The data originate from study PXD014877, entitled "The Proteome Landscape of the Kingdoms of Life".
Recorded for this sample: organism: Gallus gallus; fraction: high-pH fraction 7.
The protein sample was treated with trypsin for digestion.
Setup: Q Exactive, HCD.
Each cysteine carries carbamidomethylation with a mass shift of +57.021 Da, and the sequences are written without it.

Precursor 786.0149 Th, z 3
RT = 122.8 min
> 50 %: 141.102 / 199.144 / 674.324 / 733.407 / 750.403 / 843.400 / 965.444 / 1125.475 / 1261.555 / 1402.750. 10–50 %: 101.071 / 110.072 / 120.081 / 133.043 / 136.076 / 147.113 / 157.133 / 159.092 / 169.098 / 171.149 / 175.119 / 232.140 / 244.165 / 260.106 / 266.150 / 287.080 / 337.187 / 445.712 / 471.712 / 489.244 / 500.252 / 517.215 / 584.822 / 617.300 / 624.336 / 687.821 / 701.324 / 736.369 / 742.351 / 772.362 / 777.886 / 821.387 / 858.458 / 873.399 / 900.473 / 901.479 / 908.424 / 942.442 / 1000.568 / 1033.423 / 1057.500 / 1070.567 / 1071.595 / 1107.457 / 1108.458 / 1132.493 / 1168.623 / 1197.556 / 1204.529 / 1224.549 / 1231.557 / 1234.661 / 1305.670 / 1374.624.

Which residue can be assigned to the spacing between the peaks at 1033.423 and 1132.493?
Measured gap 99.070 versus residue mass 99.068: a match to valine (V).

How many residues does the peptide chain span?
It has 21 residues.

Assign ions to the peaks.
Q immonium 101.071
H immonium 110.072
F immonium 120.081
C(cam) immonium 133.043
y1 175.119
y2 232.140
y9-H2O^2+ 445.712
y5 489.244
b8^2+ 517.215
y6 617.300
y7 674.324
b6 742.351
y8 821.387
b7 873.399
y9 908.424
y10 965.444
b8 1033.423
y11-H2O 1107.457
y11-NH3 1108.458
y11 1125.475
b9 1132.493
y12 1224.549
b10 1231.557

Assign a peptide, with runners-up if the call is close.
FTLHQDMCVVCGSFGQGAEGR (prob. 99%)
Further peaks fit a co-eluting peptide: VVIGM[Oxidation]DVAASEFYR [z=2] - b2 199.144, y5 701.324, y6 772.362, y7 843.400, y9 1057.500, y10 1204.529, y11 1261.555